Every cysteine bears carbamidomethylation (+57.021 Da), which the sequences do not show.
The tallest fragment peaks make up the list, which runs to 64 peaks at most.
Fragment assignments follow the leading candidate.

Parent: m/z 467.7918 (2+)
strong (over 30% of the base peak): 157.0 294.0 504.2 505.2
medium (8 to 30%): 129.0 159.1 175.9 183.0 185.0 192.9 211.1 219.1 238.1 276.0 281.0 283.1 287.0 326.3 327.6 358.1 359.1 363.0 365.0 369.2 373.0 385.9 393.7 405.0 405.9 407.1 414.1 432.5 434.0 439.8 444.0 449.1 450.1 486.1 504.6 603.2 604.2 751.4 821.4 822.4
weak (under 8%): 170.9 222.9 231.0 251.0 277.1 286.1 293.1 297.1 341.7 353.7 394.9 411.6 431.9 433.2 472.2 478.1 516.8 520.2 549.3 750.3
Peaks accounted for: y2 +FK (294.0), y3 +L (407.1), y4 +P (504.2), y5 +V (603.2), y6 +F (750.3), y7 +A (821.4), b2 +LA (185.0), y1-H2O (129.0), y2-H2O (276.0), a2 (157.0)
ID: LAFVPLFK
Assignment confidence: 99%
Molecular formula: C49H75N9O9
Error: +0.3 ppm
Protein match: Uncharacterized protein (Tery_0524, Q118U8)
Taxon: Trichodesmium erythraeum
Neutral mass: 933.569 Da

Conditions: The sample was sourced from Trichodesmium erythraeum IMS101. Experimental condition: strain: IMS101. Protease for the digest: trypsin. Note that the instrument was Orbitrap Fusion. Expect fragment mass errors of up to 0.5 m/z.